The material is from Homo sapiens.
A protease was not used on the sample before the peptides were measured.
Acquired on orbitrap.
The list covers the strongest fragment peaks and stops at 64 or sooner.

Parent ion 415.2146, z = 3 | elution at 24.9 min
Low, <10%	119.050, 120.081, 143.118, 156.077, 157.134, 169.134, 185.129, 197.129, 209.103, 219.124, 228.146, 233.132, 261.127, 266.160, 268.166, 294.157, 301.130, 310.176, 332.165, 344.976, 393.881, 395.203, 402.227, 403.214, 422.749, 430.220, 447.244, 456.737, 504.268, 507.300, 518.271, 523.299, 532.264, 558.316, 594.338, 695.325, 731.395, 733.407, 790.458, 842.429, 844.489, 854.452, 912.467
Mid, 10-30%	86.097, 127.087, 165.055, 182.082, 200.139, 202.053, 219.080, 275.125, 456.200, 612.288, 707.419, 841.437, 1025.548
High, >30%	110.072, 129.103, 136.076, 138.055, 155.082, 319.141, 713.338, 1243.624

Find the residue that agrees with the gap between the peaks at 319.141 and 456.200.
With a residue mass of 137.059, histidine (H) matches the gap of 137.059.

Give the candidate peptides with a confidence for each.
AM[Oxidation]LAKTGVHHY (confidence 99%)

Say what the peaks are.
182.082 y1
319.141 y2
456.200 y3
612.288 y5
713.338 y6
841.437 y7
912.467 y8
456.737 y8^2
1025.548 y9
219.080 b2
332.165 b3
301.130 y2-18
695.325 y6-18
504.268 y9-18^2
155.082 b2-64
268.166 b3-64
393.881 parent-64^3
1243.624 parent
157.134 internal LA-28
185.129 internal LA
200.139 internal AK
233.132 internal M[Oxidation]L-28
261.127 internal M[Oxidation]L
275.125 internal HH
294.157 internal GVH
395.203 internal TGVH
86.097 L/I immonium
110.072 H immonium
136.076 Y immonium

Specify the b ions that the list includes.
b2 and b3.

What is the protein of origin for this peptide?
Large ribosomal subunit protein eL30 (RPL30, P62888), residues 64 to 74.

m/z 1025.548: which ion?
m/z 1025.548: y9, the last 9 residues (LAKTGVHHY), charge 1+.

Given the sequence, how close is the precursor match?
The mass error is +3.2 ppm, as the calculated m/z is 415.2133.